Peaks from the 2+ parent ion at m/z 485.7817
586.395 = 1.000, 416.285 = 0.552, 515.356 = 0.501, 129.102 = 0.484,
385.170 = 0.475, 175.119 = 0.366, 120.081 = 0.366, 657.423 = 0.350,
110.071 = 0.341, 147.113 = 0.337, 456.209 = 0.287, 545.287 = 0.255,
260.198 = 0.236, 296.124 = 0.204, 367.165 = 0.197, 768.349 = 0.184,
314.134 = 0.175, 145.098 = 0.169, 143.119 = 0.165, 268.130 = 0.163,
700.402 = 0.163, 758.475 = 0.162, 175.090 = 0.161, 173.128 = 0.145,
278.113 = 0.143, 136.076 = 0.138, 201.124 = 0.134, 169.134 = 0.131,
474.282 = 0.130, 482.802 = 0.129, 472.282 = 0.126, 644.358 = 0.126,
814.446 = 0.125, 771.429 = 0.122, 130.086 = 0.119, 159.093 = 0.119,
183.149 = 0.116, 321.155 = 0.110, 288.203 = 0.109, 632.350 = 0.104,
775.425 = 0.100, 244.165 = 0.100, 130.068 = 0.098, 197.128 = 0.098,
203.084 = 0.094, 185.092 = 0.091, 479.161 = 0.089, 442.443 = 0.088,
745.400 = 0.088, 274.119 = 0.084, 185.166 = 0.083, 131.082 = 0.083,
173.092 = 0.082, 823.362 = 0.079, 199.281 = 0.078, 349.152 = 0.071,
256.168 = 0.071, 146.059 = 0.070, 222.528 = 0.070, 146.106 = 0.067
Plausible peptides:
1. (pyro)-QTTAAVGVLK (prob. 0.99)
Formula: C43H75N11O14
Theoretical neutral mass: 969.5495 Da
Share of listed intensity explained: 49%
Bonds covered: 7 of 9
Protein match: Lysine-specific demethylase RSBN1L (RSBN1L, Q6PCB5)
Protein positions: 582-591
Species: Homo sapiens
Matched peaks: 147.11 [y1]; 260.20 [y2]; 416.29 [y4]; 515.36 [y5]; 586.40 [y6]; 657.42 [y7]; 758.48 [y8]; 314.13 [b3]; 385.17 [b4]; 456.21 [b5]; 129.10 [y1-18]; 130.09 [y1-17]; 296.12 [b3-18]; 367.17 [b4-18]; 185.09 [a2]; 145.10 [internal TA-28]; 173.09 [internal TA]; 256.17 [internal VGV]

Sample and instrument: The sample was sourced from Homo sapiens. Sample conditions: material: cell lysate affinity pull-down. The protease here was trypsin. Measured on Q Exactive Plus (HCD).